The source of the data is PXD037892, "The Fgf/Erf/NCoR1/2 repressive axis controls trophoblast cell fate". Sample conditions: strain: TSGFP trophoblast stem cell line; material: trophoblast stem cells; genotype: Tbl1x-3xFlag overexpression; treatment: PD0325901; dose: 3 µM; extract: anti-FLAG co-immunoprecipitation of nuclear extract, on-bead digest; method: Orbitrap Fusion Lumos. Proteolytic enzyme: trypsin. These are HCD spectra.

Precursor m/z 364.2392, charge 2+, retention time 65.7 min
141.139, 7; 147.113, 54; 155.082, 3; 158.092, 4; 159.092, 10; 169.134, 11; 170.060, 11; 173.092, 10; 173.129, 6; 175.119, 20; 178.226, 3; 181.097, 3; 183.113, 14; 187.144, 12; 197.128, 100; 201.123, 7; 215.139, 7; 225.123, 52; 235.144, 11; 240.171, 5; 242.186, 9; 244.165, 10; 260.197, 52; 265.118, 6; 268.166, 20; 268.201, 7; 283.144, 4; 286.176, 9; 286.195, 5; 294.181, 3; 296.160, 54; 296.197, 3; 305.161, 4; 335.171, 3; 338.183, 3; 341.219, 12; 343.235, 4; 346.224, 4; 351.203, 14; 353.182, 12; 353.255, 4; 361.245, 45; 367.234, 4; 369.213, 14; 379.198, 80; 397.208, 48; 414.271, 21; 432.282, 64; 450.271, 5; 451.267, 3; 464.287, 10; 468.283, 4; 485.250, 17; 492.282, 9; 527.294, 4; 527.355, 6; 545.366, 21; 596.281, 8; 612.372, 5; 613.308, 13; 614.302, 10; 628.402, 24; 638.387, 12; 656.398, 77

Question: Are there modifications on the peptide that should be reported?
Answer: None to report.

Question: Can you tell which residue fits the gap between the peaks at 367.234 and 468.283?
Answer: The spacing of 101.049 matches threonine (T), whose residue mass is 101.048.

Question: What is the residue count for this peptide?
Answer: Residue count: 7.

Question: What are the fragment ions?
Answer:
- y1, 147.113
- y2, 260.197
- y3, 361.245
- y6, 628.402
- b2, 197.128
- b4, 367.234
- b5, 468.283
- y2-H2O, 242.186
- y3-H2O, 343.235
- y4-NH3 2+, 201.123
- b5-H2O, 450.271
- a2, 169.134
- internal-PLG, 268.166
- internal-PLGT, 369.213

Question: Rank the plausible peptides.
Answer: VPLGTLK
Certainty: probable, 85%
Also possible: none